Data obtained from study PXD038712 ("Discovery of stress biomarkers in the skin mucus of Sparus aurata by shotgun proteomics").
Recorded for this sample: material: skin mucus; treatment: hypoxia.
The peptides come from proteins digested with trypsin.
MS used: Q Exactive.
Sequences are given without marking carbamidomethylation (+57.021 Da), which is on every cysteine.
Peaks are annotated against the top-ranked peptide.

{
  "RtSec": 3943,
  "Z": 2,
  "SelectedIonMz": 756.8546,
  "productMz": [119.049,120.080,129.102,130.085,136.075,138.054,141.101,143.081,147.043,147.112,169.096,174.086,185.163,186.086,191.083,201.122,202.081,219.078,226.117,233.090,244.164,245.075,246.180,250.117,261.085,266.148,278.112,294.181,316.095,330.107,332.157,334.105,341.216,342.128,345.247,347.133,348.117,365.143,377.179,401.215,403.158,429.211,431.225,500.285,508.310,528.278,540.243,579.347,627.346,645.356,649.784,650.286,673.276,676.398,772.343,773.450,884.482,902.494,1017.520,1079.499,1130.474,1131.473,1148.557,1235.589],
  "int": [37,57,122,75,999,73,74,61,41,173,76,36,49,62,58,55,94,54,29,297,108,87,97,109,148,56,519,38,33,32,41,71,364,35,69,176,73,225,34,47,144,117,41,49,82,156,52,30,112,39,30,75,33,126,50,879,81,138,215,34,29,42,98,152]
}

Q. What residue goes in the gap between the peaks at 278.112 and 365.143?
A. Gap of 87.031 observed, consistent with residue mass 87.032 for serine (S).

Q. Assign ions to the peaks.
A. 147.112: y1, 246.180: y2, 345.247: y3, 508.310: y4, 579.347: y5, 676.398: y6, 773.450: y7, 902.494: y8, 1017.520: y9, 1148.557: y10, 1235.589: y11, 278.112: b2, 365.143: b3, 129.102: y1-H2O, 130.085: y1-NH3, 884.482: y8-H2O, 261.085: b2-NH3, 347.133: b3-H2O, 348.117: b3-NH3, 250.117: a2, 141.101: internal-PA-CO, 169.096: internal-PA, 174.086: internal-NS-CO, 191.083: internal-SM-CO, 202.081: internal-NS, 219.078: internal-SM, 245.075: internal-DE, 266.148: internal-PPA, 316.095: internal-SMD-H2O, 332.157: internal-PAY, 334.105: internal-SMD, 342.128: internal-DEP, 429.211: internal-PPAY, 431.225: internal-PAYV, 528.278: internal-PPAYV, 627.346: internal-PPAYVV, 136.075: immonium Y

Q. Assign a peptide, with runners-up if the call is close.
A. YNSMDEPPAYVVK
Confidence in the match: 99%
Competing matches: -